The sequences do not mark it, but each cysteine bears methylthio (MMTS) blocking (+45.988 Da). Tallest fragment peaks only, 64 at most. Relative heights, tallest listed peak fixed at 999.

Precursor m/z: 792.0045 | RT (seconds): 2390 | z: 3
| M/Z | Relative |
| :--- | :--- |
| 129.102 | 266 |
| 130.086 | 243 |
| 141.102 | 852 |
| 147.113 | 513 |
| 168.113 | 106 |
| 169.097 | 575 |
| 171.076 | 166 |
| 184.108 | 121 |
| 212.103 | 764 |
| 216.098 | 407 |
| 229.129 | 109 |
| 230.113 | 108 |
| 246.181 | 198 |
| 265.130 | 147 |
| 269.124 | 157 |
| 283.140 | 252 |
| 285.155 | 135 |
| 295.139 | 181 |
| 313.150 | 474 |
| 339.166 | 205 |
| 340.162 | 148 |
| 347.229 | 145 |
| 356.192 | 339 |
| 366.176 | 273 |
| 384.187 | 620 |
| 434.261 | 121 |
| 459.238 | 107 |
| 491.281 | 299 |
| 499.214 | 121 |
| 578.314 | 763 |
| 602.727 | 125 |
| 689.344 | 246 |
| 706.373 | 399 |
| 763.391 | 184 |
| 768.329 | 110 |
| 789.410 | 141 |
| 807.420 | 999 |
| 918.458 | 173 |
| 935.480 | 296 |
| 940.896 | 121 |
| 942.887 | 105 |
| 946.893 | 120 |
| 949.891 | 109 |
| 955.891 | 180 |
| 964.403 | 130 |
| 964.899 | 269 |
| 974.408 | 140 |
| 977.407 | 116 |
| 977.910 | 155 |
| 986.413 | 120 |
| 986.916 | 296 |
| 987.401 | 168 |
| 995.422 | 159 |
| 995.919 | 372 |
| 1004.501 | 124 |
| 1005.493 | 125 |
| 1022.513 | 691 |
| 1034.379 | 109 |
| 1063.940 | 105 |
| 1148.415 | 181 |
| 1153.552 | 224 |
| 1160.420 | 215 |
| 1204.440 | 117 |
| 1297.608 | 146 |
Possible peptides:
1. APNTPASGANGDGSMSQTQSGSTVK and an aluminium ion in place of three protons (+23.958 Da), position not fixed by the fragments: 90%
Protein match: Protease 1 (P15636)
Peak identities: 147.113 y1 +K; 246.181 y2 +V; 347.229 y3 +T; 434.261 y4 +S; 491.281 y5 +G; 578.314 y6 +S; 706.373 y7 +Q; 807.420 y8 +T; 935.480 y9 +Q; 1022.513 y10 +S; 1153.552 y11 +M; 1297.608 y13 +GS; 995.919 y21++; 768.329 y24+++ +PNT; 169.097 b2 +AP; 283.140 b3 +N; 384.187 b4 +T; 129.102 y1-H2O; 130.086 y1-NH3; 689.344 y7-NH3; 789.410 y8-H2O; 918.458 y9-NH3; 459.238 y9-H2O++; 1004.501 y10-H2O; 1005.493 y10-NH3; 986.916 y21-H2O++; 987.401 y21-NH3++; 265.130 b3-H2O; 366.176 b4-H2O; 1204.440 b14-NH3; 141.102 a2; 356.192 a4; 184.108 internal PN-CO; 212.103 internal PN; 216.098 internal NT; 230.113 internal QT; 295.139 internal PNT-H2O; 313.150 internal PNT

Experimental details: Sample from Marchantia polymorpha. enzyme=trypsin. Note that the data were acquired on Orbitrap Exploris 480 with HCD fragmentation.